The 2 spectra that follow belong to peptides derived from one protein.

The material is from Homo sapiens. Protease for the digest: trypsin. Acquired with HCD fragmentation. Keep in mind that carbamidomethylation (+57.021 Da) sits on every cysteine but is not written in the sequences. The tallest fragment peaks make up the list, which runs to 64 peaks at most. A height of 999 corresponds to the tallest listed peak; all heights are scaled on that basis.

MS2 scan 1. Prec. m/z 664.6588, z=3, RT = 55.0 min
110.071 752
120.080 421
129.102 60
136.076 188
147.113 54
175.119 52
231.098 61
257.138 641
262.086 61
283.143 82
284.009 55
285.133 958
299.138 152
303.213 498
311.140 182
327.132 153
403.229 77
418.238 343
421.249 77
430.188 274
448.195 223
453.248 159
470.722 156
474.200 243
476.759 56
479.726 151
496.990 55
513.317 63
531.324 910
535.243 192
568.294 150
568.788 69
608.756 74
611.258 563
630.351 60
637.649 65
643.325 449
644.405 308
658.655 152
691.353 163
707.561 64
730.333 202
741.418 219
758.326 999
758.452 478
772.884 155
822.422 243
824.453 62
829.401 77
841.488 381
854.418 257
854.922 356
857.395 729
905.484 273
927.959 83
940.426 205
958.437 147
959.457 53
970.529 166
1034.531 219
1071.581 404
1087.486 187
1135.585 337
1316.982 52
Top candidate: HFYYFVTEM[+15.9949]NLIDRK
Assignment confidence: 99%
Peak annotations:
b(5) 758.326
b(2) 285.133
y(4) 531.324
imm H 110.071
b(6) 857.395
a(2) 257.138
b(4) 611.258
y(2) 303.213
y(6) 758.452
prec-CH4SO 3+ 643.325
imm F 120.080
y(9)-CH4SO 1071.581
y(7)-CH4SO 841.488
y(13) 2+ M+1 854.922
y(3) 418.238
y(9) 1135.585
y(5) 644.405
b(3)-H2O 430.188
y(7) 905.484
y(13) 2+ 854.418
y(13)-CH4SO 2+ 822.422
internal-FYY 474.200
b(3) 448.195
y(8) 1034.531
y(6)-NH3 741.418
b(7)-H2O 940.426
a(5) 730.333
b(8)-H2O 2+ 535.243
imm Y 136.076
b(8) 1087.486
internal-FY 311.140
y(8)-CH4SO 970.529
y(11) 2+ 691.353
y(7) 2+ 453.248
b(7)-H2O 2+ 470.722
y(12) 2+ 772.884
internal-YY 327.132
internal-YY-CO 299.138
prec-H2O 3+ 658.655
b(7) 2+ 479.726
y(9) 2+ 568.294
b(7) 958.437
y(14) 2+ 927.959
internal-FY-CO 283.143
a(6) 829.401
y(7)-CH4SO 2+ 421.249
b(9)-H2O 2+ 608.756
y(4)-H2O 513.317
internal-TE 231.098
internal-M[+15.9949]N 262.086
y(1)-H2O 129.102
y(1) 147.113

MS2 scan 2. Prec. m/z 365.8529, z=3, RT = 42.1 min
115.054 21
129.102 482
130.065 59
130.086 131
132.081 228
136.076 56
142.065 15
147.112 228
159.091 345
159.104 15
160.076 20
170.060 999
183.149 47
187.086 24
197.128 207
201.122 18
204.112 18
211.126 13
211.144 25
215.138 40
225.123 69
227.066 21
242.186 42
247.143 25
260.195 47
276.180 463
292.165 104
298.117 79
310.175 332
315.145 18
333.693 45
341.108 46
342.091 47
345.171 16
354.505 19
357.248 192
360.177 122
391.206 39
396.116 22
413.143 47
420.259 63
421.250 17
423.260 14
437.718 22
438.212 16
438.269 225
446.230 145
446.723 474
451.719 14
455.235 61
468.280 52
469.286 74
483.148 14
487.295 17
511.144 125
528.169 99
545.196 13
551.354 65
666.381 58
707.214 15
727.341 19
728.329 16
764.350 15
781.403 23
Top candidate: WQDDLKYK
Assignment confidence: 99%
Peak annotations:
y(1)-H2O 129.102
y(7)-NH3 2+ 446.723
y(4) 2+ 276.180
imm W 159.091
y(2) 310.175
y(1) 147.112
y(3) 438.269
y(7)-H2O 2+ 446.230
y(1)-NH3 130.086
prec-NH3 3+ 360.177
y(2)-H2O 292.165
b(4)-NH3 528.169
b(2)-NH3 298.117
y(4) 551.354
y(3)-H2O 420.259
y(7) 2+ 455.235
y(5) 666.381
imm Y 136.076
b(3)-NH3 413.143
y(5) 2+ 333.693
internal-LK 242.186
y(6) 2+ 391.206
y(6) 781.403
b(2) 315.145
y(3)-NH3 2+ 211.126
b(4) 545.196

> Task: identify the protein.
MOB kinase activator 3B (MOB3B, Q86TA1).

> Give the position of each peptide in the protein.
WQDDLKYK (100-107), HFYYFVTEMNLIDRK (188-202).

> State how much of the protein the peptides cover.
23 out of 216 residues (11%).